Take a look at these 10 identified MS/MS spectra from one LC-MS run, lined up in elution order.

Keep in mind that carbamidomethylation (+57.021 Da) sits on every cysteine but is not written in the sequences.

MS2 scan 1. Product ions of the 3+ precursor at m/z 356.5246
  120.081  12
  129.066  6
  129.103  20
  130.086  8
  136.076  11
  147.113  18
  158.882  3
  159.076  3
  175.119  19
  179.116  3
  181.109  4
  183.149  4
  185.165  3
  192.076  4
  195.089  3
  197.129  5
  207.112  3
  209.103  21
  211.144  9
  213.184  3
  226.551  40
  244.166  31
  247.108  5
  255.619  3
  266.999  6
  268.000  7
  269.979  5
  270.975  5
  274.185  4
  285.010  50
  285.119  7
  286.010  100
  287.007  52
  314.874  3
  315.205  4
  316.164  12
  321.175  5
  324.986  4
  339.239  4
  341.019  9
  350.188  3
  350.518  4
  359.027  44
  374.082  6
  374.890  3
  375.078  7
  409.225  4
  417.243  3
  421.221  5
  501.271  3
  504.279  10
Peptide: QQIGHSLER - very likely, 90%
PTMs: none | Precursor mass error: +0.0 ppm | Residues whose order the peaks leave open: Q1-G4, L7-E8
Labelled peaks: [(175.119, "y1"), (504.279, "y4"), (321.175, "y5^2"), (350.518, "p-H2O^3"), (409.225, "b4-H2O"), (417.243, "y3")]

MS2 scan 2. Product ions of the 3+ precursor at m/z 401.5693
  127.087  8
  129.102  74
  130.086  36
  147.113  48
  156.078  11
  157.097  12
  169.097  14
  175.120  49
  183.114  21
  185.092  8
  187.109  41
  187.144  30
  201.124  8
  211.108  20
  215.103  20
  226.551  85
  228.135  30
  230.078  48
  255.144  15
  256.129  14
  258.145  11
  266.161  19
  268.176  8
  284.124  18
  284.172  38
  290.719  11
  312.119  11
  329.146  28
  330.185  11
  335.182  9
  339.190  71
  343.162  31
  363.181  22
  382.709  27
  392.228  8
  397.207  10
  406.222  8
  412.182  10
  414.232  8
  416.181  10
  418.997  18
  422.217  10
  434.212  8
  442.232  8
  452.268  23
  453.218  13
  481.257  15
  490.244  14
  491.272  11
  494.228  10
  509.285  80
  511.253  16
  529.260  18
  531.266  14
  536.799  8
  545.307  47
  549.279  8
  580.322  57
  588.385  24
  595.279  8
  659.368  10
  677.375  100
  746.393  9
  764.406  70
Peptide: LKRPLTMSEK - very likely, 90%
PTMs: none | Precursor mass error: +0.7 ppm | Residues whose order the peaks leave open: R3-L5, S8-E9
Labelled peaks: [(129.102, "y1-H2O"), (147.113, "y1"), (545.307, "y9^2"), (130.086, "y1-NH3"), (363.181, "y3"), (481.257, "y8^2"), (258.145, "y2-H2O"), (494.228, "y4"), (536.799, "y9-NH3^2"), (595.279, "y5")]
Further peaks fit a co-eluting peptide: LNDVSPAGPAHK/3 at m/z 402.55, with b2 228.135, y2 284.172, b3 343.162, b4 442.232, y5 509.285, b5 529.260, y6 580.322, y7 677.375, y8 764.406

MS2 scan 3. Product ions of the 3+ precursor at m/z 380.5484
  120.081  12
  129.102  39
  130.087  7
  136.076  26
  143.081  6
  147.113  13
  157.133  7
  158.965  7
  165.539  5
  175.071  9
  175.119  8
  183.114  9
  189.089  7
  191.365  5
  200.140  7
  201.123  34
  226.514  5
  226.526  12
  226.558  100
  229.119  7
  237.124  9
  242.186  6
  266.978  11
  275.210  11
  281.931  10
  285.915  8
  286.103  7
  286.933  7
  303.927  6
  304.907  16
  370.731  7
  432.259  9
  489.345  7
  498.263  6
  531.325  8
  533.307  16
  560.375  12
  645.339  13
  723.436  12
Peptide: LDSTYATLKK - near certain, 99%
PTMs: none | Precursor mass error: -0.0 ppm | Residues whose order the peaks leave open: L1-D2, S3-T4, T7-L8
Labelled peaks: [(129.102, "y1-H2O"), (201.123, "a2"), (136.076, "imm. Y"), (147.113, "y1"), (560.375, "y5"), (723.436, "y6"), (275.210, "y2"), (229.119, "b2"), (489.345, "y4"), (130.087, "y1-NH3")]

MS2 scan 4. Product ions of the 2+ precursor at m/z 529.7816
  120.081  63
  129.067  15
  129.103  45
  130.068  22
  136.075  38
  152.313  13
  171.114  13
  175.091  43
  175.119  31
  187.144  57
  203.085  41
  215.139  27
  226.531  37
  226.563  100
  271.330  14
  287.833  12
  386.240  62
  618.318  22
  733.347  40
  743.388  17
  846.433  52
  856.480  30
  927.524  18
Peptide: MALDLEPAAK - very likely, 90%
PTMs: none | Precursor mass error: +0.8 ppm | Residues whose order the peaks leave open: D4-E6, P7-K10
Labelled peaks: [(386.240, "y4"), (129.103, "y1-H2O"), (175.091, "a2"), (203.085, "b2"), (856.480, "y8"), (927.524, "y9"), (743.388, "y7")]

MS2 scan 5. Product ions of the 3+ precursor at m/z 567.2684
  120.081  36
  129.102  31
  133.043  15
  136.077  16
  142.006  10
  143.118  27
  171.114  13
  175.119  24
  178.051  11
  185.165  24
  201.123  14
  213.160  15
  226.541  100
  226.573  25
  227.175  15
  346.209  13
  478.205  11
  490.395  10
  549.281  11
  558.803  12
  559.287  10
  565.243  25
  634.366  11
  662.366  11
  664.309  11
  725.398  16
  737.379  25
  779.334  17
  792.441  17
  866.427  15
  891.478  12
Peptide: SPHVGAICVDVSGMDR - very likely, 90%
PTMs: only the fixed ones | Precursor mass error: +0.9 ppm | Residues whose order the peaks leave open: S1-A6, C8-V9, G13-D15
Labelled peaks: [(565.243, "y5"), (175.119, "y1"), (779.334, "y7"), (133.043, "imm. C(cam)"), (634.366, "a7"), (664.309, "y6"), (662.366, "b7"), (478.205, "y4"), (549.281, "b6"), (559.287, "b11-H2O^2")]

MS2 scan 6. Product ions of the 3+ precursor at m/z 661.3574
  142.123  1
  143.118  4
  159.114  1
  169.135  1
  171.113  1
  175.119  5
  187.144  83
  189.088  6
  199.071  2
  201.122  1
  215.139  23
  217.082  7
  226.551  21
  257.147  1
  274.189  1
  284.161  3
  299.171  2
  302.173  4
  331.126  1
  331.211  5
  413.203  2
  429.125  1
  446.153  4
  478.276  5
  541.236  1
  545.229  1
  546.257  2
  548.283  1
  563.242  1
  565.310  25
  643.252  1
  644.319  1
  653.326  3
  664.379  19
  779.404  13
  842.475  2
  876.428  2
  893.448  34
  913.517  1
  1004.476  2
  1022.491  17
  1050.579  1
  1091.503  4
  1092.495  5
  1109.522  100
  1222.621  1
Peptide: AVQLNYTAAHANLQQAIR - very likely, 90%
PTMs: none | Precursor mass error: +0.5 ppm | Residues whose order the peaks leave open: A1-V2, L4-A9, N12-I17
Labelled peaks: [(175.119, "y1"), (143.118, "a2"), (842.475, "y7"), (299.171, "b3"), (171.113, "b2"), (1050.579, "y9"), (913.517, "y8")]

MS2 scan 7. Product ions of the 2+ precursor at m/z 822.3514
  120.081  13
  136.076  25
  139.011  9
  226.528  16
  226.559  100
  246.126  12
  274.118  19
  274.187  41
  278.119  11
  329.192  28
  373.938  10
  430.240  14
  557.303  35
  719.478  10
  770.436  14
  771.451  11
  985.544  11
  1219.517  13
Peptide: GGYFECCNVPADVR - very likely, 90%
PTMs: only the fixed ones | Precursor mass error: +0.9 ppm | Residues whose order the peaks leave open: G1-Y3, E5-V9, P10-D12, V13-R14
Labelled peaks: [(274.187, "y2"), (557.303, "y5"), (136.076, "imm. Y"), (1219.517, "y10"), (120.081, "imm. F"), (278.119, "b3")]

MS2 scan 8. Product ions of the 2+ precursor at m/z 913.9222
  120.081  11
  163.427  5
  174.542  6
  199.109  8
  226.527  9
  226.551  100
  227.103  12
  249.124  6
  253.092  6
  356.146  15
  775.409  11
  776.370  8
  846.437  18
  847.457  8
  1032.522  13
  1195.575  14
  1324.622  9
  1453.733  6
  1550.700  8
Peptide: FEPEEYWANVSQTAR - very likely, 90%
PTMs: none | Precursor mass error: +1.5 ppm | Residues whose order the peaks leave open: F1-E2, P3-E4, N9-R15
Labelled peaks: [(846.437, "y8"), (356.146, "internal-EPE"), (1195.575, "y10"), (1032.522, "y9"), (775.409, "y7"), (120.081, "imm. F"), (1324.622, "y11"), (1550.700, "y13"), (249.124, "a2")]

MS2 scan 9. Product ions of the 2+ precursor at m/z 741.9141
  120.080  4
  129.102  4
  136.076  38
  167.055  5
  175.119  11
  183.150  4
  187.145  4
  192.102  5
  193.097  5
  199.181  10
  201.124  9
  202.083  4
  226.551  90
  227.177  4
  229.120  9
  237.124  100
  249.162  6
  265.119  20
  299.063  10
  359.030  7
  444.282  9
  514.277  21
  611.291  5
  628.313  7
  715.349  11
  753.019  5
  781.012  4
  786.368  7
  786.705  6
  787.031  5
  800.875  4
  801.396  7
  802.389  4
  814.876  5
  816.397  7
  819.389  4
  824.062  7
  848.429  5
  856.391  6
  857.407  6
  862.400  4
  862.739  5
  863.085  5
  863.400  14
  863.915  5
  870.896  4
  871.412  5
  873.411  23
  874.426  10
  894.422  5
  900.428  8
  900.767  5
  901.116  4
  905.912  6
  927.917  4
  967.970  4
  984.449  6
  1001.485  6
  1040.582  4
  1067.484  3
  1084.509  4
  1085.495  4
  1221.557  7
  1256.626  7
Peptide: ILDTPELWAPVTK - very likely, 90%
PTMs: none | Precursor mass error: +0.4 ppm | Residues whose order the peaks leave open: D3-T4, P5-A9, P10-K13
Labelled peaks: [(199.181, "a2"), (444.282, "y4"), (227.177, "b2"), (129.102, "y1-H2O"), (1040.582, "y9")]

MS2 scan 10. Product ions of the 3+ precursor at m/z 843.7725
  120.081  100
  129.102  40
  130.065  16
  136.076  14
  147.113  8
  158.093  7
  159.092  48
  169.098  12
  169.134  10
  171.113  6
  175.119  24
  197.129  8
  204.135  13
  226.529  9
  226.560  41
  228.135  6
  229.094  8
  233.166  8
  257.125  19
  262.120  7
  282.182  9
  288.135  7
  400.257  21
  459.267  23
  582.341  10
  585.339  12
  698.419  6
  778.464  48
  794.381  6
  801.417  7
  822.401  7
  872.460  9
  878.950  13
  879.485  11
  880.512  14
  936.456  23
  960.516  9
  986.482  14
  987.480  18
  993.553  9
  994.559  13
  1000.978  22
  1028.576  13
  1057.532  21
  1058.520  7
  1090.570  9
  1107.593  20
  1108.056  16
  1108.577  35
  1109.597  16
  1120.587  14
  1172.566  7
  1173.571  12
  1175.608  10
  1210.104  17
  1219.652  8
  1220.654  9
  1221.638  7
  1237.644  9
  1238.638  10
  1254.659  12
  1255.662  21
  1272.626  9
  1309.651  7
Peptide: AANLFTVYKDADLFDFINAPVGK - very likely, 90%
PTMs: none | Precursor mass error: +0.2 ppm | Residues whose order the peaks leave open: A1-N3, L4-D12, D15-F16, N18-A19, P20-V21
Labelled peaks: [(120.081, "imm. F"), (129.102, "y1-H2O"), (400.257, "y4"), (1107.593, "y10"), (257.125, "b3"), (136.076, "imm. Y"), (204.135, "y2"), (585.339, "y6"), (960.516, "y9"), (1220.654, "y11"), (1090.570, "y10-NH3"), (147.113, "y1"), (1309.651, "b12"), (698.419, "y7")]
Further peaks fit a co-eluting peptide: IKTDEGNLDWVFNNTPVFFIR/3 at m/z 842.43, with y1 175.119, y4 582.341, y6 778.464, b9 986.482, y8 993.553, b10 1172.566, y10 1254.659

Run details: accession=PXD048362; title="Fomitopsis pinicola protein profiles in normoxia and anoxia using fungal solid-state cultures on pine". The biological source of the sample is Fomitopsis pinicola. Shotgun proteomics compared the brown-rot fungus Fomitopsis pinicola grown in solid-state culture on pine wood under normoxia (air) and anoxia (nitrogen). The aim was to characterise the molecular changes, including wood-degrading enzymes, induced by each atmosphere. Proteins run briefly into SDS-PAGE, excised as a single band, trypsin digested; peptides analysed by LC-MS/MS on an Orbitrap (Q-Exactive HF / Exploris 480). Protein cleavage by trypsin. These spectra were measured on Orbitrap Exploris 480.